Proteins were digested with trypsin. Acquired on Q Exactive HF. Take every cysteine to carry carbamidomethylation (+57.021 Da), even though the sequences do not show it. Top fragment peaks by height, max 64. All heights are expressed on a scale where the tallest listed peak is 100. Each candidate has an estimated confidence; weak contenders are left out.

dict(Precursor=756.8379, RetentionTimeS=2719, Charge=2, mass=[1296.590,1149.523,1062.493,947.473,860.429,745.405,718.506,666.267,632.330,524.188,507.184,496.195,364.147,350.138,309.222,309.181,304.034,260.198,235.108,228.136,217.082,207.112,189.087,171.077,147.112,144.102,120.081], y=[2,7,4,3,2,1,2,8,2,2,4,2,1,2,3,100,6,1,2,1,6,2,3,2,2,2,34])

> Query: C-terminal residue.
Lysine, symbol K.

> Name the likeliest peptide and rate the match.
1. TDFSDSDLNEEIK [0.99]

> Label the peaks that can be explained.
120.081 [imm F], 147.112 [y1], 189.087 [a2], 217.082 [b2], 260.198 [y2], 364.147 [b3], 632.330 [y5], 745.405 [y6], 860.429 [y7], 947.473 [y8], 1062.493 [y9], 1149.523 [y10], 1296.590 [y11]

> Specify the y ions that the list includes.
y1, y2, y5, y6, y7, y8, y9, y10 and y11.

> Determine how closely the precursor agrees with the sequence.
A theoretical m/z of 756.8387 puts the error at -1.0 ppm.

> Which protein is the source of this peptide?
HEAT repeat-containing protein (TGME49_229180, A0A125YUH4), residues 1191 to 1203.